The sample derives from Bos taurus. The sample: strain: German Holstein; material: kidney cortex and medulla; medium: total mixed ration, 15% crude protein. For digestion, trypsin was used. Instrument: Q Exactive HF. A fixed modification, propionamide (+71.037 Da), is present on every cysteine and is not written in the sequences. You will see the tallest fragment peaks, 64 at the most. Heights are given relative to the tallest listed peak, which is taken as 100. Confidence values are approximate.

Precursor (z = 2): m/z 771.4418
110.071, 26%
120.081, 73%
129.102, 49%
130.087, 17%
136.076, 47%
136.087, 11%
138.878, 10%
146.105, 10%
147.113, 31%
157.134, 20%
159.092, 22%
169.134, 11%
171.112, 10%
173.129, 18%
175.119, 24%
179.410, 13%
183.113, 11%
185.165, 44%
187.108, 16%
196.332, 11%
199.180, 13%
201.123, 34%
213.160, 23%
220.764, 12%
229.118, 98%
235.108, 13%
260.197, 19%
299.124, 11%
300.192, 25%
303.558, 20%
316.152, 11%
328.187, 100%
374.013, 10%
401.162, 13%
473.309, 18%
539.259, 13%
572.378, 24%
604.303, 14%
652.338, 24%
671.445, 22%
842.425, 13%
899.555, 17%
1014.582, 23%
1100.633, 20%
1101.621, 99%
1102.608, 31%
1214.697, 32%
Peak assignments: 147.113 y1 +K | 260.197 y2 +L | 473.309 y4 +NV | 572.378 y5 +V | 671.445 y6 +V | 899.555 y8 +DL | 1014.582 y9 +N(deam) | 1101.621 y10 +S | 1214.697 y11 +L | 229.118 b2 +LD | 328.187 b3 +V | 129.102 y1-H2O | 130.087 y1-NH3 | 201.123 a2 | 300.192 a3 | 185.165 int. VL-CO | 213.160 int. VL | 316.152 int. LSN(deam)
Match: LDVLSN(deam)DLVVNVLK 0.99
Modified residues: deamidation on N6 | Calculated mass: 1540.8712 Da | Intensity explained: 56%